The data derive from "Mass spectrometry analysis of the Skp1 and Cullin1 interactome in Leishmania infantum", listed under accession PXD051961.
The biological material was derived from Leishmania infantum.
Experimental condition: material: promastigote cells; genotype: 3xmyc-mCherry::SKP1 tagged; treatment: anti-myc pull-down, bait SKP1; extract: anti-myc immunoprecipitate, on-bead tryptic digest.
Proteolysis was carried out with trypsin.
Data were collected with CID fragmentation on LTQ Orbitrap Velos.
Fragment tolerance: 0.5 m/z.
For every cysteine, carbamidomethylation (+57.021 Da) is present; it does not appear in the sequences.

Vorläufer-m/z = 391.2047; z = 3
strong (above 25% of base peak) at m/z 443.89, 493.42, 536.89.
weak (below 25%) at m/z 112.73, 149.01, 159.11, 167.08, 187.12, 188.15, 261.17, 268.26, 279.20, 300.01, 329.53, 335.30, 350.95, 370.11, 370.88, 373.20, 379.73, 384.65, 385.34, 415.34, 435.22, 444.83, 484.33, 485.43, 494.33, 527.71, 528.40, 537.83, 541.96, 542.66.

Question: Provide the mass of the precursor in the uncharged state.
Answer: 1170.592 Da, from (m/z − 1.00728) × 3.

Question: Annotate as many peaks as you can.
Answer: 443.89 y8++ | 493.42 y9++ +V | 536.89 y10++ +S | 187.12 b2 +VS | 268.26 b3-H2O | 159.11 a2 | 385.34 precursor-H2O+++

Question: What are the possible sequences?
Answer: VSVGESEHISK, 99%

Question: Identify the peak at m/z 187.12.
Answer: The signal at m/z 187.12 corresponds to b2, namely the first 2 residues (VS), charge 1+.